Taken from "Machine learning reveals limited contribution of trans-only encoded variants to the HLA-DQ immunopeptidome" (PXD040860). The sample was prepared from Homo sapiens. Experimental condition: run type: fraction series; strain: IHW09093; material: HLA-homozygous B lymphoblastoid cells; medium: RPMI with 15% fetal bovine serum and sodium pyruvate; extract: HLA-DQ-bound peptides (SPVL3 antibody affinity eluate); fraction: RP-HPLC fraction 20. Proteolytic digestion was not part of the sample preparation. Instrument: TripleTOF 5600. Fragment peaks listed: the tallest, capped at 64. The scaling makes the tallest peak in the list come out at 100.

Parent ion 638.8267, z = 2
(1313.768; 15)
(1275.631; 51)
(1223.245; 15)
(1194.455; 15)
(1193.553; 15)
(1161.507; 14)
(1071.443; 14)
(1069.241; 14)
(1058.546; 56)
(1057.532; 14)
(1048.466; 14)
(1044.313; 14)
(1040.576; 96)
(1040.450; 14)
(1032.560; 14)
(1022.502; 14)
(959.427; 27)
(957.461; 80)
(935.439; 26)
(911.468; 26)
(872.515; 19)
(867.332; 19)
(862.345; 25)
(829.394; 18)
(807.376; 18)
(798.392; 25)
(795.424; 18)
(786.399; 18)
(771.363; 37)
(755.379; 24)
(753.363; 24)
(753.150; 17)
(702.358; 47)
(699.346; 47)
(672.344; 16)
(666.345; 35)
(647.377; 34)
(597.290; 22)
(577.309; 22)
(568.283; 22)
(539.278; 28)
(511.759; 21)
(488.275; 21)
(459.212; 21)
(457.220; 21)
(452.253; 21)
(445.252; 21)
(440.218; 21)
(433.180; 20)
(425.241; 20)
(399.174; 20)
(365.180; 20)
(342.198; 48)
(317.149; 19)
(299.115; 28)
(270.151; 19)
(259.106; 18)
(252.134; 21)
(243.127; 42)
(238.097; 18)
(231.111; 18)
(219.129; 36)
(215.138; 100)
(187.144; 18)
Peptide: EIVMTQSPATLS
Confidence in the match: very high, 99%
Could also be: none close
Modifications: none
Chemical formula: C54H93N13O20S
Error: +0.6 ppm
Bonds covered: 6 of 11
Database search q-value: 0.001
Measured neutral mass: 1275.639 Da
Stretches of unproven order: E1-I2, M4-Q6, P8-A9, L11-S12
Peak labels:
(1313.768; 15) ?
(1275.631; 51) ?
(1223.245; 15) ?
(1194.455; 15) ?
(1193.553; 15) ?
(1161.507; 14) ?
(1071.443; 14) ?
(1069.241; 14) ?
(1058.546; 56) b10
(1057.532; 14) ?
(1048.466; 14) ?
(1044.313; 14) ?
(1040.576; 96) ?
(1040.450; 14) ?
(1032.560; 14) ?
(1022.502; 14) ?
(959.427; 27) ?
(957.461; 80) b9
(935.439; 26) y9
(911.468; 26) ?
(872.515; 19) ?
(867.332; 19) ?
(862.345; 25) ?
(829.394; 18) ?
(807.376; 18) ?
(798.392; 25) ?
(795.424; 18) ?
(786.399; 18) y8-H2O
(771.363; 37) b7-H2O
(755.379; 24) ?
(753.363; 24) ?
(753.150; 17) ?
(702.358; 47) b6
(699.346; 47) ?
(672.344; 16) ?
(666.345; 35) ?
(647.377; 34) ?
(597.290; 22) ?
(577.309; 22) ?
(568.283; 22) ?
(539.278; 28) ?
(511.759; 21) ?
(488.275; 21) y5
(459.212; 21) ?
(457.220; 21) ?
(452.253; 21) ?
(445.252; 21) ?
(440.218; 21) ?
(433.180; 20) ?
(425.241; 20) ?
(399.174; 20) ?
(365.180; 20) ?
(342.198; 48) b3
(317.149; 19) ?
(299.115; 28) ?
(270.151; 19) ?
(259.106; 18) ?
(252.134; 21) ?
(243.127; 42) b2
(238.097; 18) ?
(231.111; 18) ?
(219.129; 36) y2
(215.138; 100) a2
(187.144; 18) ?